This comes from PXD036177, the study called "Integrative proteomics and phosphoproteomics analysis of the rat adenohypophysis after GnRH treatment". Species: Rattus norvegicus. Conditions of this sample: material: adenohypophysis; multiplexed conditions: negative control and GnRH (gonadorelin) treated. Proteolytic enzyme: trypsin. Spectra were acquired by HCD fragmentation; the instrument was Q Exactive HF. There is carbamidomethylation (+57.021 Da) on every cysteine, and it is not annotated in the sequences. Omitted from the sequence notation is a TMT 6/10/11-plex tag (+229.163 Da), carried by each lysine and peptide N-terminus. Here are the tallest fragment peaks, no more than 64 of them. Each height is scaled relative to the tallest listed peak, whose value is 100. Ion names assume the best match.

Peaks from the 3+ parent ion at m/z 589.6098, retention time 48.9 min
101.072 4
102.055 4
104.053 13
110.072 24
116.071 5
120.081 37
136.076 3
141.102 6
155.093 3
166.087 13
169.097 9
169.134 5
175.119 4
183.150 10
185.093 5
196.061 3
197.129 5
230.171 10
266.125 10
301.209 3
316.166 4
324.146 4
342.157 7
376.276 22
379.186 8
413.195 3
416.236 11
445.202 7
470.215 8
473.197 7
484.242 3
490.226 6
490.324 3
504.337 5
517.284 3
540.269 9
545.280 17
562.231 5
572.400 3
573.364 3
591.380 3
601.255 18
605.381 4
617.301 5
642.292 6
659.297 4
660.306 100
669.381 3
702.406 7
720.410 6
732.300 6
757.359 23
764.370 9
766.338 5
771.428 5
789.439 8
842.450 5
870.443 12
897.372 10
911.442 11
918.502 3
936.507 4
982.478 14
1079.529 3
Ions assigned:
y1 +F: 166.09
y6: 766.34
y7 +M: 897.37
b1 +A: 301.21
b2 +D: 416.24
b3 +E: 545.28
b4 +D: 660.31
b5 +P: 757.36
b6 +I: 870.44
b4-H2O: 642.29
a3: 517.28
a6: 842.45
internal HQ: 266.13
internal GFH: 342.16
internal FHQ: 413.20
internal GFHQ: 470.22
internal MGFH: 473.20
immonium Q: 101.07
immonium E: 102.06
immonium M: 104.05
immonium H: 110.07
immonium F: 120.08
intact tag: 230.17
Top hit: ADEDPIMGFHQMF [0.99]
PTMs: only the fixed ones
Formula: C76[13C]4H116N17[15N]O23S2
Theoretical neutral mass: 1765.8007 Da
Cleavages seen: 8 of 12
Peptide ends: one end was not made by the enzyme
Order not fixed by the main ion series: G8-M12